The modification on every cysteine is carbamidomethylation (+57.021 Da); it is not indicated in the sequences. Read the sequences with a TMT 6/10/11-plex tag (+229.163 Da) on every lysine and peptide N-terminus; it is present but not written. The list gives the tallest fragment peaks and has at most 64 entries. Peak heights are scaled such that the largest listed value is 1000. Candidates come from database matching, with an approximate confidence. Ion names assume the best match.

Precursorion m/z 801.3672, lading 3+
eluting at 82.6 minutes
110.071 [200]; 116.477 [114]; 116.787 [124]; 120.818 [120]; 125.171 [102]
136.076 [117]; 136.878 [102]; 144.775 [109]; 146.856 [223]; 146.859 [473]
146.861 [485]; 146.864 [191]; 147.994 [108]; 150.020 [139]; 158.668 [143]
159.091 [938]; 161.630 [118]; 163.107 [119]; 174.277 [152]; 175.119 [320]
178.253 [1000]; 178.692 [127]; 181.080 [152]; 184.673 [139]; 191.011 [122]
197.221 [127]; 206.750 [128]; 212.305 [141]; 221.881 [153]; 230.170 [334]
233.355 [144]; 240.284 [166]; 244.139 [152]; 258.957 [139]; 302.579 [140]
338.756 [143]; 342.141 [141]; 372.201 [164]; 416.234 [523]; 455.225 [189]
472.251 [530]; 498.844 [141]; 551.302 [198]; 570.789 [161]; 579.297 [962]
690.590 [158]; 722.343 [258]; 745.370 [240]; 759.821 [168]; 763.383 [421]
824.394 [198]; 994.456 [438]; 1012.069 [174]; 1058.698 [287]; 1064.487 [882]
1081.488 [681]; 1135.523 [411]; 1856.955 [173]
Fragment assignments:
136.076	immonium Y
159.091	immonium W
175.119	y1
230.170	tag ion
416.234	b2
455.225	y4-17
472.251	y4
551.302	a3
579.297	b3
722.343	y6
745.370	b5-18
763.383	b5
994.456	y9
1064.487	b7
1081.488	y10
1135.523	b8
Candidate sequences:
1. GEYPSWDAWSGNTSYPAER - almost certain
Mods: only the fixed ones; Formula: C105[13C]4H149N26[15N]O35; Precursor mass error: -0.7 ppm; Matched intensity: 49%; Bonds covered: 10 of 18; Observed mass: 2401.080 Da

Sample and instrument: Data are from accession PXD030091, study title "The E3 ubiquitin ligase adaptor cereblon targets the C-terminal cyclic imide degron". The study covers Homo sapiens and Bos taurus. Sample details: material: eye lens; extract: tryptic peptides, high-pH reversed-phase fraction; fraction: 4. Protease used: trypsin. The fragmentation method was HCD, and the measurements were made on Orbitrap Fusion Lumos.